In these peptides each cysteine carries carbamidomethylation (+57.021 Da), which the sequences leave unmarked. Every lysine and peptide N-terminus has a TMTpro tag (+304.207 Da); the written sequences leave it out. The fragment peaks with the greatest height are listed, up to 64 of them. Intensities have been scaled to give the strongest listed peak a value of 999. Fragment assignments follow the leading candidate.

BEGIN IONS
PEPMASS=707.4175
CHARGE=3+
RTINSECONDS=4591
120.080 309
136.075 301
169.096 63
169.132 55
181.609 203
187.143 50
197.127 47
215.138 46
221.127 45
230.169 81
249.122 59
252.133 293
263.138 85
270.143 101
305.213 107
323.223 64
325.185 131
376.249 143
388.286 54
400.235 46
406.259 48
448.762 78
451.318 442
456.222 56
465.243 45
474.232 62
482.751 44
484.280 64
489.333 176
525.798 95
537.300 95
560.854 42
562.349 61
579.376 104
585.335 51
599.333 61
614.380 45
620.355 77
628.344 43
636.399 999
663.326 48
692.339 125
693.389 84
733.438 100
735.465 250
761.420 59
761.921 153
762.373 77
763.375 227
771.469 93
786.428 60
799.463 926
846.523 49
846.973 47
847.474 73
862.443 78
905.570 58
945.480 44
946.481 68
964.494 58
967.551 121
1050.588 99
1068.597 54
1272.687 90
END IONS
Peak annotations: 451.318 [y1] | 579.376 [y2] | 735.465 [y4] | 905.570 [y6] | 376.249 [b1] | 489.333 [b2] | 636.399 [b3] | 799.463 [b4] | 967.551 [b6] | 1068.597 [b7] | 1272.687 [b9] | 562.349 [y2-NH3] | 1050.588 [b7-H2O] | 771.469 [a4] | 169.096 [int(PA)] | 221.127 [int(TF-CO)] | 249.122 [int(TF)] | 252.133 [int(PAT-H2O)] | 270.143 [int(PAT)] | 474.232 [int(PATFG)] | 120.080 [immonium F] | 136.075 [immonium Y] | 305.213 [intact tag]
Best hit: ALFYPATFGIVGQK
ID confidence: secure, 99%
Modifications: only the fixed ones; Elemental formula: C90[13C]14H160N18[15N]4O24; Calculated monoisotopic mass: 2119.2327 Da; Precursor mass error: -1.0 ppm; Explained intensity: 62%; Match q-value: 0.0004; Measured neutral mass: 2119.231 Da; Termini: one end was not made by the enzyme; Residues the ladder does not order: P5-A6, V11-G12

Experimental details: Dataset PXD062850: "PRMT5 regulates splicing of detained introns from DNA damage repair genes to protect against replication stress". Taxon: Homo sapiens. Protein digestion was performed with trypsin. Precursors were fragmented using HCD; instrument: Orbitrap Eclipse.